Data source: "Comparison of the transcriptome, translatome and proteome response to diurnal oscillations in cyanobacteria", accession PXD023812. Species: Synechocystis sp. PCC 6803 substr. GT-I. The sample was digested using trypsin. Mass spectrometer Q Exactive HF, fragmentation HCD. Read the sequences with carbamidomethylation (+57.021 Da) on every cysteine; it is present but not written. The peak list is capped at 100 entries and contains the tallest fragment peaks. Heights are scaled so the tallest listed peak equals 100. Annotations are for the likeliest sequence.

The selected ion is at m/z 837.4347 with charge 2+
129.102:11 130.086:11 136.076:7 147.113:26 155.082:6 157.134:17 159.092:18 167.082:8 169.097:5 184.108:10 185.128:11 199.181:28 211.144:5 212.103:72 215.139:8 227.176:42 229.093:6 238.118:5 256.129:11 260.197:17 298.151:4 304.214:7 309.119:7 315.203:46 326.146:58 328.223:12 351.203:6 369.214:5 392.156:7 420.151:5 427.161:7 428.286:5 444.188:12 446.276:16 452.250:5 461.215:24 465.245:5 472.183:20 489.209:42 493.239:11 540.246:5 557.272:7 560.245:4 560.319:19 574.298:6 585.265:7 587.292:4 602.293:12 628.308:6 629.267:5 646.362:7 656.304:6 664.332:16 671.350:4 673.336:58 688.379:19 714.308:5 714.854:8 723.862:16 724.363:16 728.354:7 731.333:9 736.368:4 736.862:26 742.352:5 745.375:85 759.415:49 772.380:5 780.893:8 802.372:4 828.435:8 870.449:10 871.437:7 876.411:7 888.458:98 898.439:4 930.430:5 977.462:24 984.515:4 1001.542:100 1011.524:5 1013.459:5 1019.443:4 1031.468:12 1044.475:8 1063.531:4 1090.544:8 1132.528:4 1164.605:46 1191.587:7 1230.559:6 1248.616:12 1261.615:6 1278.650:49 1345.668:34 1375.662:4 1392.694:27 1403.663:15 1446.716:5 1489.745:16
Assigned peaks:
129.102  y1-H2O
130.086  y1-NH3
136.076  imm. Y
147.113  y1
157.134  a2
159.092  imm. W
169.097  int(AP)
184.108  int(PN-CO)
185.128  b2
212.103  int(PN)
229.093  int(NN)
260.197  y2
326.146  int(PNN)
392.156  int(NNY)
446.276  y3
489.209  int(PNNY)
493.239  b5-NH3
560.319  y4
574.298  y9-NH3(2+)
602.293  int(PNNYI)
656.304  b6-NH3
671.350  y5-NH3
673.336  b6
688.379  y5
731.333  int(PNNYIE)
736.368  y12-H2O(2+)
736.862  y12-NH3(2+)
745.375  y12(2+)
759.415  y6
772.380  y13-NH3(2+)
780.893  y13(2+)
828.435  parent-H2O(2+)
870.449  y7-H2O
871.437  y7-NH3
888.458  y7
898.439  b8-NH3
984.515  y8-NH3
1001.542  y8
1164.605  y9
1261.615  y10-NH3
1278.650  y10
1375.662  y11-NH3
1392.694  y11
1489.745  y12
Putative peptide: LAPNNYIEAQNWLK
Est. probability: 99%
Close rivals: nothing close
Formula: C77H116N20O22
Precursor mass error: -1.5 ppm
Bonds covered: 13 of 13
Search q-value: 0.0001
Protein match: Photosystem I assembly protein Ycf3 (ycf3, P74063)
Taxon: Synechocystis sp.